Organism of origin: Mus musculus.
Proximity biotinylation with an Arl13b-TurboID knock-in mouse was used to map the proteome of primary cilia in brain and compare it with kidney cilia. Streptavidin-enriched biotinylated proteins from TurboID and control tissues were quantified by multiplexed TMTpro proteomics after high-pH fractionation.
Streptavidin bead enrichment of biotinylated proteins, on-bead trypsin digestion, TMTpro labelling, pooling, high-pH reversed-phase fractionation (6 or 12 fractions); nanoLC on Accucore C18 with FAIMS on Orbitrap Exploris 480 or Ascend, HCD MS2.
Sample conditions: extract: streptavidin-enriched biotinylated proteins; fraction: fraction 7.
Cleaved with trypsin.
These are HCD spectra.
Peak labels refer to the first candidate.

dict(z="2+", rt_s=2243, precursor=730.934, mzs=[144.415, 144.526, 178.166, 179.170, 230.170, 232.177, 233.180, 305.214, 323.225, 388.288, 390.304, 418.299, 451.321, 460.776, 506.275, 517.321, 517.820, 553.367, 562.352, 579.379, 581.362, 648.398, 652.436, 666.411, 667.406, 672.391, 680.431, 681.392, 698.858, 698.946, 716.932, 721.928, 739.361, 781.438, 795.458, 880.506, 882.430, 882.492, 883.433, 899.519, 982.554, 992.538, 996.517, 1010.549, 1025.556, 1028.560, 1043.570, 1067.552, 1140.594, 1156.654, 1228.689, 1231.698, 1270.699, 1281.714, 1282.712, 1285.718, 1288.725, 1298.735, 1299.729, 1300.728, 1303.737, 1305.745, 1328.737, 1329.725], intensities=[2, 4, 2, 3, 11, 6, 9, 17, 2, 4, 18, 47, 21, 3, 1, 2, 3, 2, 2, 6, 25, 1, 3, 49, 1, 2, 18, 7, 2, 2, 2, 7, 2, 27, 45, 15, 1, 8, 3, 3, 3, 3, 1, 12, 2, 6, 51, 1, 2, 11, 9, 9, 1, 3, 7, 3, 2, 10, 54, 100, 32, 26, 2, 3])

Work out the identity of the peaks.
y1 +K[TMTpro] = 451.321, y2 +Q = 579.379, y3 +S = 666.411, y4 +D = 781.438, y5 +V = 880.506, y6 +Y = 1043.570, b1 +[TMTpro]-I = 418.299, b2 +Y = 581.362, b3 +V = 680.431, b4 +D = 795.458, b5 +S = 882.492, b6 +Q = 1010.549, y2-NH3 = 562.352, y3-H2O = 648.398, y6-H2O = 1025.556, b6-H2O = 992.538, a1 = 390.304, a2 = 553.367, a3 = 652.436, a6 = 982.554, prec-H2O++ = 721.928, whole tag = 305.214

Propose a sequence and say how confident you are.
{"[TMTpro]-IYVDSQK[TMTpro]": 0.99}

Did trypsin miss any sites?
None.